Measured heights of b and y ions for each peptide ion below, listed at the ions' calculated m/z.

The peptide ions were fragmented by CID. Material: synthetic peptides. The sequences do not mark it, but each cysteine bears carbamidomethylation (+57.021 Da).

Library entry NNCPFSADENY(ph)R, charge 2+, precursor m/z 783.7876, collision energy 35
229.093	2	b2
389.124	28	b3
418.149	3	y2
486.177	2	b4
532.192	7	y3
541.203	2	y8^2
589.729	9	y9^2
633.245	10	b5
661.234	13	y4
669.745	48	y10^2
720.277	10	b6
726.766	12	y11^2
776.261	18	y5
847.298	18	y6
906.341	4	b8
934.330	36	y7
1035.384	1	b9
1081.399	5	y8
1178.451	100	y9
1338.482	6	y10
1392.456	3	b11

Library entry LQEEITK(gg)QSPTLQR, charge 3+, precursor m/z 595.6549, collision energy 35
242.150	14	b2
303.178	2	y2
307.685	9	y5^2
351.201	3	y6^2
371.193	7	b3
415.230	2	y7^2
416.262	3	y3
478.756	2	b7^2
500.235	5	b4
517.309	4	y4
536.299	12	y8^2
542.785	6	b8^2
586.301	5	b9^2
586.823	15	y9^2
613.319	9	b5
614.362	49	y5
634.828	2	b10^2
643.365	10	y10^2
701.394	20	y6
707.886	14	y11^2
714.367	6	b6
772.407	100	y12^2
805.923	1	b13^2
829.453	9	y7
836.437	3	y13^2
956.505	3	b7
1084.563	1	b8
1171.595	2	b9
1172.638	1	y9

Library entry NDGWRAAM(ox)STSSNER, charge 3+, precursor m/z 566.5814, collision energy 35
230.077	12	b2
287.099	3	b3
304.162	1	y2
347.162	1	y6^2
386.180	3	b7^2
418.204	5	y3
459.698	16	b8^2
464.195	7	y8^2
473.178	5	b4
499.714	3	y9^2
503.214	4	b9^2
505.237	18	y4
535.233	14	y10^2
553.738	13	b10^2
592.269	59	y5
597.254	6	b11^2
613.283	27	y11^2
629.279	2	b5
640.770	1	b12^2
693.316	7	y6
697.791	3	b13^2
700.316	2	b6
706.323	19	y12^2
734.833	100	y13^2
762.313	2	b14^2
771.353	5	b7
780.348	16	y7
792.347	9	y14^2
918.389	1	b8
927.384	3	y8

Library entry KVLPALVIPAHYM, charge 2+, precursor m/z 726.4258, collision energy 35
228.171	2	b2
313.122	9	y2
341.255	21	b3
450.181	13	y3
466.321	3	b9^2
509.345	5	b5
521.218	3	y4
556.302	24	y10^2
570.369	77	b11^2
612.844	22	y11^2
618.270	82	y5
622.429	14	b6
651.900	90	b12^2
662.378	2	y12^2
721.497	2	b7
731.354	8	y6
830.423	20	y7
834.581	76	b8
931.634	2	b9
943.507	9	y8
1002.671	28	b10
1014.544	5	y9
1111.597	100	y10
1139.730	16	b11
1224.681	16	y11
1323.749	7	y12

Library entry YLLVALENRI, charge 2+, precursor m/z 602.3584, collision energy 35
277.155	12	b2
288.203	2	y2
358.208	4	y6^2
390.239	12	b3
402.246	16	y3
464.285	5	y8^2
489.307	21	b4
520.827	2	y9^2
531.289	31	y4
536.811	100	b9^2
560.344	27	b5
644.373	30	y5
673.428	20	b6
715.410	37	y6
802.471	11	b7
814.478	15	y7
916.514	2	b8
927.562	18	y8
1072.615	8	b9